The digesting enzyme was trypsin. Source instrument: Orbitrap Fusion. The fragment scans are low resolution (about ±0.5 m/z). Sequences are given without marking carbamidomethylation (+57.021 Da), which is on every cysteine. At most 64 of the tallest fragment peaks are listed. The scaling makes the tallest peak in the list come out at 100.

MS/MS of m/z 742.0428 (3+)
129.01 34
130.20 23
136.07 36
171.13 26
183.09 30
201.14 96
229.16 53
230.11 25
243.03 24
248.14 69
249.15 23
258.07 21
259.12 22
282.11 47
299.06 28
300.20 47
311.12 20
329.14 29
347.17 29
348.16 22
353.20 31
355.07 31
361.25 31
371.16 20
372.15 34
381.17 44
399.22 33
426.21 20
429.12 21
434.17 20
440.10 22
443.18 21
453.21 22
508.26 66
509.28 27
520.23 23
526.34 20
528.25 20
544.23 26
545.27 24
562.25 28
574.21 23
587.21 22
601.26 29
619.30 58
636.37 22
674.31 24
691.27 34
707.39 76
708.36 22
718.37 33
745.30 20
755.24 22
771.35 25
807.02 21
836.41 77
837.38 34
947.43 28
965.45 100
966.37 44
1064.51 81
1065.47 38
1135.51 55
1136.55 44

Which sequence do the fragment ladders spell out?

The uncharged mass of the precursor at m/z 742.0428 (3+) is 2223.107 Da.

y ions, from the C-terminus, starting at water plus a proton (19.018):
y2 248.14: +229.12 = maybe D + N, or K/Q + T; order not shown
y3 361.25: +113.11 = L/I
y4 508.26: +147.01 = F
y5 636.37: +128.11 = K/Q
y6 707.39: +71.02 = A
y7 836.41: +129.02 = E
y8 965.45: +129.04 = E
y9 1064.51: +99.06 = V
y10 1135.51: +71.00 = A
Interval from the last y ion to the full peptide (MH+): 1088.60 = residues not identified by this step

The b ladder begins at 1.007 (a proton) and is read from the N-terminus:
b2 229.16: +228.15 = maybe D + L/I, or E + V, or M + P, or N + N; order not shown
b3 300.20: +71.04 = A
b4 399.22: +99.02 = V
b5 562.25: +163.03 = Y
b6 619.30: +57.05 = G
b7 718.37: +99.07 = V

The complement of y 1135.51 lies 371.24 from b 718.37: residues not identified by this step

Sequence with mass gaps: <gap 228.15>AVYGV<gap 371.24>AVEEA(K/Q)FL<gap 229.12>. Mass does not tell L from I, so L stands for either.

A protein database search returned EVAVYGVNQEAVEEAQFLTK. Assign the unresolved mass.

- EV: calculated 228.111, observed 228.15
- NQE: calculated 371.144, observed 371.24
- TK: calculated 229.143, observed 229.12
Its calculated mass is 2223.106 Da, and the precursor gives 2223.107.

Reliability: 0.99
Marked peaks: y(8) (965.45), a(2) (201.14), y(9) (1064.51), y(7) (836.41), y(6) (707.39), y(2) (248.14), y(4) (508.26), b(6) (619.30), y(10) (1135.51), b(2) (229.16), b(3) (300.20), b(4)-H2O (381.17), y(8)+i (966.37), y(10)+i (1136.55), y(9)+i (1065.47), Imm-Y (136.07), y(1)-H2O (129.01), y(7)+i (837.38), b(4) (399.22), b(7) (718.37), y(3) (361.25), b(6)-H2O (601.26), y(8)-H2O (947.43), b(5) (562.25), y(4)+i (509.28), b(5)-H2O (544.23), y(6)+i (708.36), y(5) (636.37), a(4) (371.16)